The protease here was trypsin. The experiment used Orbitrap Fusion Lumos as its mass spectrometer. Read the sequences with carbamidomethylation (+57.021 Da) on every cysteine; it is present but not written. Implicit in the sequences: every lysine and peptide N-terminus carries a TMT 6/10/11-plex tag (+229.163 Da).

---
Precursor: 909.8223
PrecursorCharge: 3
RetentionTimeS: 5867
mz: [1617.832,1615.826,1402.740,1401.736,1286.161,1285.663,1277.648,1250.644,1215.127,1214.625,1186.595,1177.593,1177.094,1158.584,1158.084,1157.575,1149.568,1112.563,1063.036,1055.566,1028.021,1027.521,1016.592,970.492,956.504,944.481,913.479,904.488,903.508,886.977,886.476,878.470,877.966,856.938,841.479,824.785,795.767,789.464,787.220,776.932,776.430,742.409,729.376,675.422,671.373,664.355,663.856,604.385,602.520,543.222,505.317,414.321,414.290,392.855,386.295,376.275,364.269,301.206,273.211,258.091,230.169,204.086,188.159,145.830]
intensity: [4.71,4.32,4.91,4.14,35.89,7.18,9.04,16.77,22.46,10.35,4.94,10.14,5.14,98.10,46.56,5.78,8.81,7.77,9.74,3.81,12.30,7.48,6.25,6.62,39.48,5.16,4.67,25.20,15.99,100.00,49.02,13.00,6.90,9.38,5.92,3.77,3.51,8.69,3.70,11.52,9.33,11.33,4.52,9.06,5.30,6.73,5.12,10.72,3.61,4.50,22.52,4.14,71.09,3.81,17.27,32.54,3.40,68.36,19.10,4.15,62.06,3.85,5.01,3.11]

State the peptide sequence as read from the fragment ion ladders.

With m/z 909.8223 and charge 3+, the precursor has a neutral mass of 2726.445 Da.

Reading from the C-terminal end, the y series starts at water plus a proton (19.018):
y1 376.275: +357.257 = K(+229.16)
y2 505.317: +129.042 = E
y3 604.385: +99.068 = V
y4 675.422: +71.037 = A
y5 789.464: +114.042 = N
y6 903.508: +114.044 = N
y7 1016.592: +113.084 = L/I
Last y ion to whole peptide (MH+): 1710.86 = an unassigned stretch

Reading from the N-terminal end, the b series starts at a proton (1.007):
b1 301.206: +300.199 = A with the terminal +229.16
b2 414.290: +113.084 = L/I
b4 671.373: +257.083 = a gap that fits C(+57.02) + P, or E + Q (order open)
b5 742.409: +71.036 = A
b6 841.479: +99.070 = V
b7 956.504: +115.025 = D
b8 1055.566: +99.062 = V

Joining the ladders at b 1055.566 and y 1016.592: 656.30 = an unassigned stretch

These steps get as far as AL<gap 257.083>AVDV<gap 656.30>LNNAVEK, leaving the gaps open. Read L as L or I.

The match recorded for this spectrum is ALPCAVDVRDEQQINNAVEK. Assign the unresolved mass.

Gap 257.083 -> PC(cam) (257.083)
Gap 656.30 -> RDEQQ (656.288)
Its calculated mass is 2726.443 Da, and the precursor gives 2726.445.

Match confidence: 99%
Fragment ions: 230.169 = cleaved tag; 273.211 = a1; 301.206 = b1; 376.275 = y1; 386.295 = a2; 414.290 = b2; 505.317 = y2; 543.222 = internal PCAVD; 604.385 = y3; 663.856 = b10++; 664.355 = b10++ iso1; 671.373 = b4; 675.422 = y4; 742.409 = b5; 789.464 = y5; 841.479 = b6; 877.966 = y13-NH3++; 878.470 = y13-NH3++ iso1; 886.476 = y13++; 886.977 = y13++ iso1; 903.508 = y6; 956.504 = b7; 1016.592 = y7; 1055.566 = b8; 1157.575 = y18++